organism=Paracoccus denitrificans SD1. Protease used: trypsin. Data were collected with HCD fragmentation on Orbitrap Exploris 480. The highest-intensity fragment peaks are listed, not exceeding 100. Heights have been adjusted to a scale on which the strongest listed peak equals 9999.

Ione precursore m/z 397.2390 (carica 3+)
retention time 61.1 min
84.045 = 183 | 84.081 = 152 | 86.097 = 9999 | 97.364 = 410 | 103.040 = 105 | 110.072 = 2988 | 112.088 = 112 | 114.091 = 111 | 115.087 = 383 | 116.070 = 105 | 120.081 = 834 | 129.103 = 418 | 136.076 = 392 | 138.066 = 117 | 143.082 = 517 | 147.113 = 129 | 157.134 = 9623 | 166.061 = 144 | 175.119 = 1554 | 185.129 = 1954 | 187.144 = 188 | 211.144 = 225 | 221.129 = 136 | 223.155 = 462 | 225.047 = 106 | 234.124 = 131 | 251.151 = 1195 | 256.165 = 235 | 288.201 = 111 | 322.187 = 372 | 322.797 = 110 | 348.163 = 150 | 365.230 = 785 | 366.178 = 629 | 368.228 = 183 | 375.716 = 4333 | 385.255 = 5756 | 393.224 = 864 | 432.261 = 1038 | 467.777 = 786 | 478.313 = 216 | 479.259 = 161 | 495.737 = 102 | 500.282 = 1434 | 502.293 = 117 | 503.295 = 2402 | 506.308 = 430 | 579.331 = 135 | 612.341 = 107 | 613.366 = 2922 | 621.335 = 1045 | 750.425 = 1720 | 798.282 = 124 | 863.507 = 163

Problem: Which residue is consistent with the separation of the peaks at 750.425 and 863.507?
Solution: The difference is 113.082, which corresponds to leucine or isoleucine (L/I), residue mass 113.084.

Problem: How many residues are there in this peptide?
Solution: A total of 11 residues.

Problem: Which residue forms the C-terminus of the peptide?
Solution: That is arginine (R).

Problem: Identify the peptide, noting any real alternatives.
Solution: AIAALHLDPLR
Conf.: secure, 99%
Not ruled out: n/a

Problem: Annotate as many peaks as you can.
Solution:
m/z 86.097: Imm-L/I
m/z 157.134: a2
m/z 385.255: y3
m/z 375.716: y6 2+
m/z 110.072: Imm-H
m/z 613.366: y5
m/z 503.295: y9 2+
m/z 185.129: b2
m/z 750.425: y6
m/z 175.119: y1
m/z 500.282: y4
m/z 251.151: internal-LH
m/z 432.261: y7 2+
m/z 393.224: internal-AALH
m/z 467.777: y8 2+
m/z 366.178: internal-HLD
m/z 143.082: internal-AA
m/z 223.155: internal-LH-CO
m/z 115.087: internal-AA-CO
m/z 322.187: internal-ALH
m/z 256.165: b3
m/z 211.144: internal-PL
m/z 368.228: y3-NH3
m/z 863.507: y7
m/z 479.259: internal-LHLD
m/z 112.088: Imm-R-NH3
m/z 288.201: y2

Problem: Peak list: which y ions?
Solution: y1, y2, y3, y4, y5, y6, y7, y8 and y9.

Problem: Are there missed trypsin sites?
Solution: There are none.

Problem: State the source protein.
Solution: ABC transporter related protein (Pden_4385, A1BAA5), residues 112 to 122.

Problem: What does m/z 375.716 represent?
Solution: m/z: 375.716 | Ion: y6 2+ | Description: the last 6 residues (HLDPLR), charge 2+